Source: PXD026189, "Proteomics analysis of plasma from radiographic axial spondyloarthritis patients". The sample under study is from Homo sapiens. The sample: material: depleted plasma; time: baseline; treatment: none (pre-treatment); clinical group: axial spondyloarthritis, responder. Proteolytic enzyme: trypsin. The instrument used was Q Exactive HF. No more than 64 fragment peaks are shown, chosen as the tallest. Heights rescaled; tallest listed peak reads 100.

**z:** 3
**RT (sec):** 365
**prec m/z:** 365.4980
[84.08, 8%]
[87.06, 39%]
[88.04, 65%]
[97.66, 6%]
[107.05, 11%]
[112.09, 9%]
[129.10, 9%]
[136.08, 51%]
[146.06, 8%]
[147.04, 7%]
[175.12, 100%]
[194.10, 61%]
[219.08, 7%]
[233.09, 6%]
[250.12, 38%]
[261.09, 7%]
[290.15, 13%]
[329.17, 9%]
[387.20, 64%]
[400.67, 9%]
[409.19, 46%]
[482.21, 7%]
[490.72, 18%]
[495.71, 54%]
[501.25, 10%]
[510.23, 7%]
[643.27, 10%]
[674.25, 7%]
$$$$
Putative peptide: NYC[Carbamidomethyl]RNPDR
Confidence: 99%
PTMs: carbamidomethylation on C3
Molecular formula: C43H67N17O15S
Bonds covered: 7 of 7
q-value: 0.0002
Precursor neutral mass: 1093.472 Da
Residues the ladder does not order: none
Labelled peaks: 87.06 (a1), 88.04 (imm. D), 112.09 (imm. R-NH3), 136.08 (imm. Y), 175.12 (y1), 194.10 (y3^2+), 250.12 (a2), 261.09 (b2-NH3), 290.15 (y2), 329.17 (y5^2+), 387.20 (y3), 400.67 (y6-NH3^2+), 409.19 (y6^2+), 482.21 (y7-NH3^2+), 490.72 (y7^2+), 501.25 (y4)